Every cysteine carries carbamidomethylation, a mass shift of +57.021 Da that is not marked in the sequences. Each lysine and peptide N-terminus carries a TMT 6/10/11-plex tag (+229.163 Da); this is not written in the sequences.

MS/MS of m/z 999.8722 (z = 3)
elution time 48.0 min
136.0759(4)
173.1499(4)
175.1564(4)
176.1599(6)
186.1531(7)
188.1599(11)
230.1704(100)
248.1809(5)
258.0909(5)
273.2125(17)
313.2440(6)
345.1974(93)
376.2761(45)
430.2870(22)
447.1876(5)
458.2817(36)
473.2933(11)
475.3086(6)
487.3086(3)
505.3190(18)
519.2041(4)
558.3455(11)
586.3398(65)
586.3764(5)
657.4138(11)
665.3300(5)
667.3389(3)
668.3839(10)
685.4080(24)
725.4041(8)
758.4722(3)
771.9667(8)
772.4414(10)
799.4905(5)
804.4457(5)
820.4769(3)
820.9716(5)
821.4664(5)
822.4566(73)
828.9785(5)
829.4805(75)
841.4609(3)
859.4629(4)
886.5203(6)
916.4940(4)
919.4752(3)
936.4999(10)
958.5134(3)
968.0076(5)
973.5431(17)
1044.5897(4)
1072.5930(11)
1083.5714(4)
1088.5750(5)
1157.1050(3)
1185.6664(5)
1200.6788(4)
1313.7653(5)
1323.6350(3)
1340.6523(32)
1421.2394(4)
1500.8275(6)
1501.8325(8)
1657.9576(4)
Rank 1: DIQVSSGGVLKDPCFNPGYEK, probability 99%
Formula: C125[13C]12H216N29[15N]3O40S | Mass error: +2.1 ppm | Intensity explained: 84% | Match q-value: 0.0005 | From protein: Ectonucleoside triphosphate diphosphohydrolase 1 (Entpd1, P55772) | Residues: 268-288 | Protein's organism: Mus musculus
Peak assignments: [(376.28, "y1"), (505.32, "y2"), (668.38, "y3"), (725.40, "y4"), (822.46, "y5"), (936.50, "y6"), (1083.57, "y7"), (1340.65, "y9"), (1157.11, "y17 2+"), (345.20, "b1"), (458.28, "b2"), (586.34, "b3"), (685.41, "b4"), (772.44, "b5"), (916.49, "b7"), (1072.59, "b9"), (1185.67, "b10"), (771.97, "b11 2+"), (1657.96, "b12"), (829.48, "b12 2+"), (1088.58, "b16 2+"), (487.31, "y2-H2O"), (804.45, "y5-H2O"), (919.48, "y6-NH3"), (1323.64, "y9-NH3"), (841.46, "b6-H2O"), (820.48, "b12-H2O 2+"), (820.97, "b12-NH3 2+"), (430.29, "a2"), (558.35, "a3"), (657.41, "a4"), (1044.59, "a9"), (258.09, "int(PC)"), (447.19, "int(PGYE)"), (473.29, "int(KD)"), (519.20, "int(PCFN)"), (586.38, "int(LKD)"), (136.08, "imm. Y"), (230.17, "intact tag"), (821.47, "b12-NH3 2+ M+1")]

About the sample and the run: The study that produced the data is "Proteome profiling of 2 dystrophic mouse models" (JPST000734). The origin of the sample is Mus musculus. Experimental condition: strain: C57BL/6 background; material: tibialis anterior muscle; health: mixed: healthy and Duchenne muscular dystrophy models; multiplexed genotypes: wild type, mdx, mdx52 (3 mice each); fraction: IEF fraction 49. The digestion used trypsin. The instrument was Q Exactive, and the fragmentation method was HCD.